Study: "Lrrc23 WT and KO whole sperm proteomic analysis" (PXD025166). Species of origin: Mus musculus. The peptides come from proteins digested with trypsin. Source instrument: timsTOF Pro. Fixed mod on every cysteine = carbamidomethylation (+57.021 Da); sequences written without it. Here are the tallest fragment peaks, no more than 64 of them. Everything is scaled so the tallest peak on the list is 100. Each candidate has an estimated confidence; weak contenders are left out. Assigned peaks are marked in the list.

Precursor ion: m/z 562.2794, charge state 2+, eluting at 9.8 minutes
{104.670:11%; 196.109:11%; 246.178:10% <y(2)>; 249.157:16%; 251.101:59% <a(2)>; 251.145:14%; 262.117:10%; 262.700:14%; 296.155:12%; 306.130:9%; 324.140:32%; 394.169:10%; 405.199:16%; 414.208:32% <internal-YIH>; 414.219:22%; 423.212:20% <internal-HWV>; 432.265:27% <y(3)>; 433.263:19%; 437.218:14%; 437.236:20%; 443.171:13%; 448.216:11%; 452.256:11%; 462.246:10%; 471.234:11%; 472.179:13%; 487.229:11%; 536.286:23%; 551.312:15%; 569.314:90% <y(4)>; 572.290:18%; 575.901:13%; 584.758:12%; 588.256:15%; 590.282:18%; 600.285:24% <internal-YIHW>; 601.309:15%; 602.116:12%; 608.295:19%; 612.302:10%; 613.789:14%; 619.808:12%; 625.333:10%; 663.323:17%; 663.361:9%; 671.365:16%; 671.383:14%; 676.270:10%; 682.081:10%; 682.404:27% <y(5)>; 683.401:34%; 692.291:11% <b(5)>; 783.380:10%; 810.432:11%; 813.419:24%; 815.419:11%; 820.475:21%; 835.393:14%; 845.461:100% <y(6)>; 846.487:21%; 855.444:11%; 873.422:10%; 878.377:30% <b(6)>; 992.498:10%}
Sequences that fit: {"DYYIHWVK": "50%", "DYYLHWVK": "50%"}
These differ only by I and L, which have the same mass.
Precursor neutral mass: 1122.544 Da